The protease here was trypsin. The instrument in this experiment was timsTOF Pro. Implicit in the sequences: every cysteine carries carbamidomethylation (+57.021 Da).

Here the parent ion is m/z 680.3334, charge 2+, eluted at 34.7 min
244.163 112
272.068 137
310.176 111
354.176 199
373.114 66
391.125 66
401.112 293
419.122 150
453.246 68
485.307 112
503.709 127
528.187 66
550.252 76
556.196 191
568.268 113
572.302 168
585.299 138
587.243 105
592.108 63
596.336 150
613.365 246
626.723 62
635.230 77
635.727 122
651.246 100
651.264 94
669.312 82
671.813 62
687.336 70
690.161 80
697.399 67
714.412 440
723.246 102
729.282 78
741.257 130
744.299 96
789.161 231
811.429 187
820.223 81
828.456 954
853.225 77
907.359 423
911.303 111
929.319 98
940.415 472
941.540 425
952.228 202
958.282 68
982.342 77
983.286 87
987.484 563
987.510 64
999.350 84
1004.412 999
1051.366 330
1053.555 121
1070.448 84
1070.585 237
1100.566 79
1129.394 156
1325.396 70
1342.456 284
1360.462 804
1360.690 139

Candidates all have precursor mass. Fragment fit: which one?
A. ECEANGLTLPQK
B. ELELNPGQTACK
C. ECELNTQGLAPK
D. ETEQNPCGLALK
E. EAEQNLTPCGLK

Best fit: C
For the b and y ions, the match counts are 4 for A, 0 for B, 8 for C, 0 for D and 0 for E.

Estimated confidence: very strong, 99%
Ion assignments:
ion	m/z
y_2	244.163
b_2-H2O	272.068
a_3	391.125
b_3-H2O	401.112
b_3	419.122
y_5	485.307
y_6-NH3	596.336
y_6	613.365
precursor-NH3^2+	671.813
y_7	714.412
b_6-H2O	729.282
y_8-NH3	811.429
y_8	828.456
y_9	941.540
y_10-NH3	1053.555
y_10	1070.585